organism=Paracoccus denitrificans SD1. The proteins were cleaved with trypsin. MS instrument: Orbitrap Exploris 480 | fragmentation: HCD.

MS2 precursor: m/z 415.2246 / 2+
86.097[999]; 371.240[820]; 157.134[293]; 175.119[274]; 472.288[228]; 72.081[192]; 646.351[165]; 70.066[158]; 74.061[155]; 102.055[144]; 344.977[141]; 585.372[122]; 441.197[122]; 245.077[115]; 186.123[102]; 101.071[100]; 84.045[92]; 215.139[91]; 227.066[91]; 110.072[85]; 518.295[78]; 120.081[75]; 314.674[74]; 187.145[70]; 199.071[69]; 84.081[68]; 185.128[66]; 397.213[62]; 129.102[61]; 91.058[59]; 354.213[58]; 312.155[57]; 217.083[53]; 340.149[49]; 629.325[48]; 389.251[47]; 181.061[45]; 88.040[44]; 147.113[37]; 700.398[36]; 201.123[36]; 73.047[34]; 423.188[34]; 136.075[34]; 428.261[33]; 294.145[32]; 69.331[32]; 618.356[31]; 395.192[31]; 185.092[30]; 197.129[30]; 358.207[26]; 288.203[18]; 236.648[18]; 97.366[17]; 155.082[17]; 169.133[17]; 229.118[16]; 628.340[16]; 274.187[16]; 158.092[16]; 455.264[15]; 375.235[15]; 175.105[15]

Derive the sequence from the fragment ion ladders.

Precursor record: m/z 415.2246 | charge 2+ | neutral mass 828.435 Da.

Start at 19.018 (water plus a proton) and follow the y series from the C-terminus:
y1 175.119: +156.101 = R
y2 274.187: +99.068 = V
y3 371.240: +97.053 = P
y4 472.288: +101.048 = T
y5 585.372: +113.084 = L/I
y6 700.398: +115.026 = D
From the last y ion to the whole peptide (MH+): 129.04 = E

The peptide EDLTPVR is the match, with a theoretical mass of 828.434 Da. The steps do not tell L from I, so the letters chosen there are not shown by the ladders.

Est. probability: 99%
Fragment ions:
m/z 70.066: imm P
m/z 72.081: imm V
m/z 74.061: imm T
m/z 84.045: imm E-H2O
m/z 86.097: imm L/I
m/z 88.040: imm D
m/z 102.055: a1+
m/z 158.092: y1-NH3+
m/z 169.133: PV-CO internal
m/z 175.119: y1+
m/z 187.145: LT-CO internal
m/z 197.129: PV internal
m/z 201.123: DL-CO internal
m/z 215.139: LT internal
m/z 217.083: a2+
m/z 227.066: b2-H2O+
m/z 229.118: DL internal
m/z 236.648: y4++
m/z 245.077: b2+
m/z 274.187: y2+
m/z 340.149: b3-H2O+
m/z 354.213: y3-NH3+
m/z 371.240: y3+
m/z 441.197: b4-H2O+
m/z 455.264: y4-NH3+
m/z 472.288: y4+
m/z 585.372: y5+
m/z 700.398: y6+